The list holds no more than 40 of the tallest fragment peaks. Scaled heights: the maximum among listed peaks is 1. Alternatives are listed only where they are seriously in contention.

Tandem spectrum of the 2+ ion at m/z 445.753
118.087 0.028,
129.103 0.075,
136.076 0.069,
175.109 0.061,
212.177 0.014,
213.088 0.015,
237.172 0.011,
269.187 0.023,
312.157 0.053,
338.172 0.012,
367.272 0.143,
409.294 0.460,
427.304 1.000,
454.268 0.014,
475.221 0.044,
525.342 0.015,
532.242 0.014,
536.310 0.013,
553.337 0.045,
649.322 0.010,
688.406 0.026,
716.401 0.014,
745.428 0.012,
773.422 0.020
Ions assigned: y(1) +V (118.087), y(2) +G (175.109), y(3) +Y (338.172), y(6) +PDV (649.322), b(4) (454.268), b(5) +V (553.337), b(6) +Y (716.401), b(7) +G (773.422), b(5)-17 (536.310), a(5) (525.342), a(6) (688.406), a(7) (745.428), imm. Y (136.076)
Plausible peptides:
  KLPDVYGV, 90%
Chemical formula: C42H67N9O12
Calculated monoisotopic mass: 889.4909 Da
Matched intensity: 15%
Bond coverage: 5 of 7
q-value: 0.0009
Organism: Homo sapiens
Neutral mass: 889.491 Da
Order taken from the database: K1-L2, P3-D4

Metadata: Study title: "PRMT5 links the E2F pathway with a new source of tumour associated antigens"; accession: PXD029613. Source species: Homo sapiens. Conditions of this sample: strain: HCT116; material: colon cancer cells. Digestion protocol: none (no protease). Acquisition instrument: Orbitrap Fusion Lumos.